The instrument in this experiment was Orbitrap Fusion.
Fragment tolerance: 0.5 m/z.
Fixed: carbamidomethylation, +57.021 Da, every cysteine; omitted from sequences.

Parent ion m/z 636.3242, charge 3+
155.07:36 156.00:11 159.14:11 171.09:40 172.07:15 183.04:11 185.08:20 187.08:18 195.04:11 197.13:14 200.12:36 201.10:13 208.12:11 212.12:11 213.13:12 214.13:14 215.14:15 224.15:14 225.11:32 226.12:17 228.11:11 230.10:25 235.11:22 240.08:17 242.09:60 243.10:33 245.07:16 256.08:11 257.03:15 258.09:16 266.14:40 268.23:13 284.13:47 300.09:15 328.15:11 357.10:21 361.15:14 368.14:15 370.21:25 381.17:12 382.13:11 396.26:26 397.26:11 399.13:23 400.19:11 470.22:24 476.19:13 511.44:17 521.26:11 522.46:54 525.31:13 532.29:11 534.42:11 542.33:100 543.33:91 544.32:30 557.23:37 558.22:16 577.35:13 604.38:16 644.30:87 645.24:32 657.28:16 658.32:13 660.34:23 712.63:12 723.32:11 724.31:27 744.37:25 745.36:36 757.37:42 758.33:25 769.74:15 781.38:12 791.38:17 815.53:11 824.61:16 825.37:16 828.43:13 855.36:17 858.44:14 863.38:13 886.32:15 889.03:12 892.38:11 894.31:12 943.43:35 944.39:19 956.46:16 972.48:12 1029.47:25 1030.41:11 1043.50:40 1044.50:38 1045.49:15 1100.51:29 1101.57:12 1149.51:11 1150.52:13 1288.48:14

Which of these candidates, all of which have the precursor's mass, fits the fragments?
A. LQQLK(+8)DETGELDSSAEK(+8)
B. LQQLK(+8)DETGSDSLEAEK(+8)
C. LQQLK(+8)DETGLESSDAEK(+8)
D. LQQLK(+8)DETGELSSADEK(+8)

LQQLK(+8)DETGELSSADEK(+8), option D.

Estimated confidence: 99%
What each peak is: y1 (155.07), y2 (284.13), y3 (399.13), y3++ (200.12), y4 (470.22), y5 (557.23), y6 (644.30), y7 (757.37), y8 (886.32), y9 (943.43), y10++ (522.46), y12 (1288.48), b2 (242.09), b3 (370.21), b7 (863.38), b9++ (511.44), b10 (1150.52), y2-H2O (266.14), y3-H2O (381.17), b2-H2O (224.15), b2-NH3 (225.11), a2 (214.13), y5 isotope (558.22), y6 isotope (645.24), y7 isotope (758.33), y9 isotope (944.39)